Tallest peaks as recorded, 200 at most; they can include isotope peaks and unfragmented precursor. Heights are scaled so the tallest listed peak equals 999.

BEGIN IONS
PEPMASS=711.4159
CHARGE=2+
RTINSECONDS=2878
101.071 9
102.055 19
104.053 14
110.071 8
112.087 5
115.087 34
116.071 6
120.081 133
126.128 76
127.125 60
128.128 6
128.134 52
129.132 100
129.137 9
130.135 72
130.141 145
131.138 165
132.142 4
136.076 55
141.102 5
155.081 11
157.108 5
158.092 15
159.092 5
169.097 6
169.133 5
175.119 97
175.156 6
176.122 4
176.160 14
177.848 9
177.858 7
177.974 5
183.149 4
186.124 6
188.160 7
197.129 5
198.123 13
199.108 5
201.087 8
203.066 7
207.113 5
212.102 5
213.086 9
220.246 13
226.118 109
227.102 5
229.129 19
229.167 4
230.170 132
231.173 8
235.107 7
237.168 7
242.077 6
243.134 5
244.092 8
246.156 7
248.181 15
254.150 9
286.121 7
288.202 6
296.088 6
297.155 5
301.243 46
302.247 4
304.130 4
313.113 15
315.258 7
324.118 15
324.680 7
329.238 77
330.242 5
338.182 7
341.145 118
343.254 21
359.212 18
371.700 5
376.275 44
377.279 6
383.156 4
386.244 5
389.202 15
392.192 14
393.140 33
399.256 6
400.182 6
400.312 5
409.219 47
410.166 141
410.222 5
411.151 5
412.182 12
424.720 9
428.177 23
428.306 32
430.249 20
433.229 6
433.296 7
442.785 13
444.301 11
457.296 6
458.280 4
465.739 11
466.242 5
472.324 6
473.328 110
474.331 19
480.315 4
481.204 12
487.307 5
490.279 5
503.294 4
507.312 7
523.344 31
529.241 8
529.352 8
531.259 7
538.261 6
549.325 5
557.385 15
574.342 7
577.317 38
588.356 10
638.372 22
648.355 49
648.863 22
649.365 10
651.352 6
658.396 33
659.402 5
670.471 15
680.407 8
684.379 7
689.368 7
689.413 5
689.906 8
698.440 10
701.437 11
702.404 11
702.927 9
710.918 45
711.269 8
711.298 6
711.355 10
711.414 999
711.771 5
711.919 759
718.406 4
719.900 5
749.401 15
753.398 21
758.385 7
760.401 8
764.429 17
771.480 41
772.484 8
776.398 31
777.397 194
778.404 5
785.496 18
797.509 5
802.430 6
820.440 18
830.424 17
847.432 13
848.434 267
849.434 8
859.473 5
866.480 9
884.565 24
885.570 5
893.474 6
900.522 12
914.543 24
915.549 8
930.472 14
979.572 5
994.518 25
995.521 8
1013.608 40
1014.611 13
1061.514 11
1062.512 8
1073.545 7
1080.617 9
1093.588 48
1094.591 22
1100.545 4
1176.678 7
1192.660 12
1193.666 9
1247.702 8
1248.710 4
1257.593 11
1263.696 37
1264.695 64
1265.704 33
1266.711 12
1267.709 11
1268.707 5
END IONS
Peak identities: 102.055 is imm(E); 112.087 is imm(R-NH3); 126.128 is tag reporter; 127.125 is tag reporter; 128.128 is tag reporter; 128.134 is tag reporter; 129.132 is tag reporter; 129.137 is tag reporter; 130.135 is tag reporter; 130.141 is tag reporter; 131.138 is tag reporter; 132.142 is tag reporter 13C; 136.076 is imm(Y); 157.108 is y1-H2O; 158.092 is y1-NH3; 175.119 is y1; 176.122 is y1 13C; 229.129 is y2-NH3; 230.170 is cleaved tag; 231.173 is cleaved tag 13C; 246.156 is y2; 301.243 is a1; 302.247 is a1 13C; 329.238 is b1; 330.242 is b1 13C; 392.192 is y3-NH3; 400.312 is a2; 409.219 is y3; 410.222 is y3 13C; 428.306 is b2; 529.352 is b3; 538.261 is y4; 658.396 is b4; 659.402 is b4 13C; 702.404 is parent-H2O^2; 711.414 is parent^2; 711.919 is parent^2 13C; 764.429 is y6; 771.480 is b5; 772.484 is b5 13C; 884.565 is b6; 885.570 is b6 13C; 893.474 is y7; 994.518 is y8; 995.521 is y8 13C; 1013.608 is b7; 1014.611 is b7 13C; 1093.588 is y9; 1094.591 is y9 13C; 1176.678 is b8; 1247.702 is b9; 1248.710 is b9 13C
Peptide call: [+229.1629]-VVTELIEYAR [near certain]
PTMs: a TMT 6/10/11-plex tag on the N-terminus; Precursor error: +3.1 ppm; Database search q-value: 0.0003; Observed mass: 1420.817 Da; Order not shown by the fragments: none

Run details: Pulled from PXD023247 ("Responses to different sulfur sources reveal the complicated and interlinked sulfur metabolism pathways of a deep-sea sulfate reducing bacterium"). Species of origin: Oceanidesulfovibrio marinus. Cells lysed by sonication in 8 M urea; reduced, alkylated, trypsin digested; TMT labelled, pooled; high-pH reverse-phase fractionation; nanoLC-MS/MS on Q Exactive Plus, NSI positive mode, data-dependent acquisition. The sample: run type: fraction series; strain: CS1; material: cells. Proteins were subjected to digestion with trypsin. Spectra from Q Exactive Plus, fragmentation method HCD.